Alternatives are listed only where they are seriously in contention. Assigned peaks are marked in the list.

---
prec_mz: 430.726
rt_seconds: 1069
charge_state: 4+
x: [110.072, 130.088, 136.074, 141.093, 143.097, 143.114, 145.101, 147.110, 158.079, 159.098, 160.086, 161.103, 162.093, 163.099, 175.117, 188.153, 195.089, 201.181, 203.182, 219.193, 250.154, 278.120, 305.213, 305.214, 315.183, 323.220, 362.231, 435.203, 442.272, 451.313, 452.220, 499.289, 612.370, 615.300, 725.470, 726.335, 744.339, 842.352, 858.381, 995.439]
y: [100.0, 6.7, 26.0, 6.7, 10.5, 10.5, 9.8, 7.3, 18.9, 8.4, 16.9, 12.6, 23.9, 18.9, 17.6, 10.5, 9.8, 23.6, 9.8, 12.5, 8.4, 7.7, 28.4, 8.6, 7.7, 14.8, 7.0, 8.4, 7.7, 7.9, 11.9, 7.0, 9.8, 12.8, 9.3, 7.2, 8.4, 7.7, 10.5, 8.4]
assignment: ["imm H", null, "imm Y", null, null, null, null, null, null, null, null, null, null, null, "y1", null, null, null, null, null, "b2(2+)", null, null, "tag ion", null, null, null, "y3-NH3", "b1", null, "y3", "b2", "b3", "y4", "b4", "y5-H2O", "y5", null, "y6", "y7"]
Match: [+304.2054]-HGLLHNEYNYR
Confidence: firm
Could also be: none close
Elemental formula: C70[13C]7H114N23[15N]O21; Calculated mass: 1718.8796 Da; Explained intensity: 47%; Backbone bonds with an ion: 9 of 10; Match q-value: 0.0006; Protein match: Sushi domain-containing protein (A0ABI7ZLC8); Protein positions: 22-32

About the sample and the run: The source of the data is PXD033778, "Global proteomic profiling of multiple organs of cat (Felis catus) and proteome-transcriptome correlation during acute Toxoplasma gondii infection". Source species: Felis catus. The sample: time: 7 days post-infection. Proteins were proteolysed with trypsin. Spectra were acquired on TripleTOF 5600.